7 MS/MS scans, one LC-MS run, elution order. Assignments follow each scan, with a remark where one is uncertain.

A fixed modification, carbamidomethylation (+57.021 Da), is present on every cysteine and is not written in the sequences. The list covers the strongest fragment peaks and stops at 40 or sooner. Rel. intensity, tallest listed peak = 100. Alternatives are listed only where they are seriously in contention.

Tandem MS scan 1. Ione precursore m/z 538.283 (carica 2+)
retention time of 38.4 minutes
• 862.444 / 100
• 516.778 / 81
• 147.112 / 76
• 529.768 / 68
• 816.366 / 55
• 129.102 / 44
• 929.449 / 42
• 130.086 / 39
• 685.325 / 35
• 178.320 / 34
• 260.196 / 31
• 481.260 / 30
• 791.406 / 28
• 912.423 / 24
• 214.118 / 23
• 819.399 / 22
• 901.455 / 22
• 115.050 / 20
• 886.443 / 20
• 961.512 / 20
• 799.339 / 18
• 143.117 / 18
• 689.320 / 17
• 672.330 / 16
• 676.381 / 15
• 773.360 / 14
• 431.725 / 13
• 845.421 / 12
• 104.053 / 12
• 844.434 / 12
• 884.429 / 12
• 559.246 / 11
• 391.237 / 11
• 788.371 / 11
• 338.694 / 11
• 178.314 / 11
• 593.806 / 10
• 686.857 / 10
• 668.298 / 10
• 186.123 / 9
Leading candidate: NVAVETMVGR, probability 0.65 or other, probability 0.35
Fragment assignments: 791.41 y(7), 862.44 y(8), 431.73 y(8)++, 961.51 y(9), 481.26 y(9)++, 214.12 b(2), 845.42 y(8)-NH3, 186.12 a(2), 529.77 p-NH3++, 104.05 M immonium

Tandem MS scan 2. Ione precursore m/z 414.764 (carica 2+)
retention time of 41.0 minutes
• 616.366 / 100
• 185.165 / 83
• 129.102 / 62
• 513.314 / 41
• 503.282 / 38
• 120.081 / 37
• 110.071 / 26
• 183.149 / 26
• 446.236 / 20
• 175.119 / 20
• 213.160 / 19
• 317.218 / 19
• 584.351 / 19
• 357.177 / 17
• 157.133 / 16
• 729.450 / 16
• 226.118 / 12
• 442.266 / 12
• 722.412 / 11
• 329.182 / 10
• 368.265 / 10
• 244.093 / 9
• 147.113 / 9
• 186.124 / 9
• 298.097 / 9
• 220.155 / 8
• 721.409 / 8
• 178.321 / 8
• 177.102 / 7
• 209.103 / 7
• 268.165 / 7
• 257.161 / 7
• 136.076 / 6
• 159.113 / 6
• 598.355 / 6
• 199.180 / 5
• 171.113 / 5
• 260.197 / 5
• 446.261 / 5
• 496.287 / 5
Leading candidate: VIIGEGLK, probability 0.99
Fragment assignments: 147.11 y(1), 260.20 y(2), 317.22 y(3), 446.26 y(4), 503.28 y(5), 616.37 y(6), 729.45 y(7), 213.16 b(2), 129.10 y(1)-H2O, 598.36 y(6)-H2O, 185.17 a(2), 171.11 int. IG, 244.09 int. GEG, 357.18 int. IGEG
Likely also present: AGKPIGFVCHAPGALR/4 at m/z 413.48, with 175.12 y(1), 257.16 b(3), 513.31 y(5), 584.35 y(6), 721.41 y(7)

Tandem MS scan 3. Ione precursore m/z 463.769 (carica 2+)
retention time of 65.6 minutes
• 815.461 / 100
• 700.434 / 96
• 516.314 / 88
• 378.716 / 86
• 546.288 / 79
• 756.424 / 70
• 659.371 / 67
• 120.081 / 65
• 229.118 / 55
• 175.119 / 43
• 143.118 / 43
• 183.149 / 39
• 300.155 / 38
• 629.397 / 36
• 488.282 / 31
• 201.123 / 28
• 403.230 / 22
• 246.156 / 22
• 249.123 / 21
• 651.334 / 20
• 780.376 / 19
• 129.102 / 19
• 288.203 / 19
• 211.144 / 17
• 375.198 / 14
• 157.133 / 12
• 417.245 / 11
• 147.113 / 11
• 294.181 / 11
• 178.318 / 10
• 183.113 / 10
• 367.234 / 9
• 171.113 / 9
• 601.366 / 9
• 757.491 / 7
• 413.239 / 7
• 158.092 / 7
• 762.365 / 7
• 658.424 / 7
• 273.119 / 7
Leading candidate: GLPLEELR, probability 0.98
Fragment assignments: 175.12 y(1), 288.20 y(2), 417.25 y(3), 546.29 y(4), 659.37 y(5), 756.42 y(6), 378.72 y(6)++, 171.11 b(2), 158.09 y(1)-NH3, 143.12 a(2)

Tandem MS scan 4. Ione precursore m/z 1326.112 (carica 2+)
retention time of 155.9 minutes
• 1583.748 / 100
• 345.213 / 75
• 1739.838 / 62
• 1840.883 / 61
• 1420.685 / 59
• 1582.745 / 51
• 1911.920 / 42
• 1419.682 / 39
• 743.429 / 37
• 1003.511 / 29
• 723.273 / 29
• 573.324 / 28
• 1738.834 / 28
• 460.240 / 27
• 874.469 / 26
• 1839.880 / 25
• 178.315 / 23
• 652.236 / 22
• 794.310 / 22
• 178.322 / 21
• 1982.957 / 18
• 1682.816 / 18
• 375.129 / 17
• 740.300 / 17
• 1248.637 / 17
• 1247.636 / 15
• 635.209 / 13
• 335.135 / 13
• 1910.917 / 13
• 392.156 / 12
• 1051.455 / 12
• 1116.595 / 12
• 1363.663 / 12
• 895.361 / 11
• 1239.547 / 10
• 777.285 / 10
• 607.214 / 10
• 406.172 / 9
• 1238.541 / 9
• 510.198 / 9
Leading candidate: unidentified
Seems to contain ions of: GNYGYNAATGVYGDMIEMGILDPTK/2 at m/z 1325.61, with 335.14 b(3), 345.21 y(3), 392.16 b(4), 460.24 y(4), 573.32 y(5), 740.30 b(7), 743.43 y(7), 874.47 y(8), 1003.51 y(9), 1116.60 y(10), 1247.64 y(11), 1419.68 y(13), 1582.75 y(14), 1738.83 y(16), 1839.88 y(17), 1910.92 y(18)

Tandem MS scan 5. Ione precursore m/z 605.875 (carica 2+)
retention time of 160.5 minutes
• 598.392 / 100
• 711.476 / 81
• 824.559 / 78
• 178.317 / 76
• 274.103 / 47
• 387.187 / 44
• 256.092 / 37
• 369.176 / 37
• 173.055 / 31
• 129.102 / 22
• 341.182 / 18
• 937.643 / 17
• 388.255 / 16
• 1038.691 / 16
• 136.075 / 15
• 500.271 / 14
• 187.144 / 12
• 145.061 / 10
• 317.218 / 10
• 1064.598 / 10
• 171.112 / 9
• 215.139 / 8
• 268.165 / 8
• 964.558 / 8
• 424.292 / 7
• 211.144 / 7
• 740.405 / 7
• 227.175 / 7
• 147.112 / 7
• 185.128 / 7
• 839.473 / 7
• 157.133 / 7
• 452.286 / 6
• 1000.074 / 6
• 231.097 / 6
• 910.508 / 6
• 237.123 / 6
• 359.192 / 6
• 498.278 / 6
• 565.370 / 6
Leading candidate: none found

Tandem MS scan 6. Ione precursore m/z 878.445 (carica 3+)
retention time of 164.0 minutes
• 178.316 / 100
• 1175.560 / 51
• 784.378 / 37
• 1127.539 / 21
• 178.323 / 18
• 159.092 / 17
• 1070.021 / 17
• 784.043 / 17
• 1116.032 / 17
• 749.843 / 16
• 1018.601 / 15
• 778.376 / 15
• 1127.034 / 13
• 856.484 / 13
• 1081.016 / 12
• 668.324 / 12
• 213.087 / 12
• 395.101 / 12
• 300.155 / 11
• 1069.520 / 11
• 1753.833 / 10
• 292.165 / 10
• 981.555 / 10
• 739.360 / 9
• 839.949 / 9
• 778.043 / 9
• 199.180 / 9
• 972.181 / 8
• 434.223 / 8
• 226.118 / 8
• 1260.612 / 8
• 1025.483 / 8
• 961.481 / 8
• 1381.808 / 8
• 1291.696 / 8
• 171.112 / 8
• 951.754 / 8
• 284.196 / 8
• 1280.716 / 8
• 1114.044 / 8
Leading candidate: LGLPDTDADWLRLDEALAAYKDAT, probability 0.90
Fragment assignments: 434.22 y(4), 668.32 y(6), 739.36 y(7), 961.48 y(17)++, 1069.52 y(19)++, 1127.03 y(20)++, 1175.56 y(21)++, 784.04 y(21)+++, 1260.61 y(23)++, 171.11 b(2), 284.20 b(3), 159.09 W immonium, 784.38 y(21)+++ isotope, 1070.02 y(19)++ isotope, 1127.54 y(20)++ isotope

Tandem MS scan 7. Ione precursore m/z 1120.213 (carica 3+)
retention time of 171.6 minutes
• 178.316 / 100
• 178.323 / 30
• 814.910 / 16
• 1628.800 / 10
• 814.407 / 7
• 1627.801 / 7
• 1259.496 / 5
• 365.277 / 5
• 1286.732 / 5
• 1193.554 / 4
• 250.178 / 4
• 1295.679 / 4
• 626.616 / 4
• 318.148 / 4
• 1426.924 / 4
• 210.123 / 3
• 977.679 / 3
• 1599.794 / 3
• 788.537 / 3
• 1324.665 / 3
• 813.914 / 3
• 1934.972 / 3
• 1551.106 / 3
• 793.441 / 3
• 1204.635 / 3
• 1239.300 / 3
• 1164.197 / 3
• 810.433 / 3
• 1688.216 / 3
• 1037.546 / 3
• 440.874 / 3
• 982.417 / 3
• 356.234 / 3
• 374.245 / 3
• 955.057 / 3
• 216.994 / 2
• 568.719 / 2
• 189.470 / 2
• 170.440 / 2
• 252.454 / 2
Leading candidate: no reliable match

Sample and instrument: Experimental condition: organism: Homo sapiens; method: Orbitrap Fusion Lumos, trypsin digest, EThcD. Digestion of the proteins employed trypsin. Tandem mass spectra were obtained by HCD.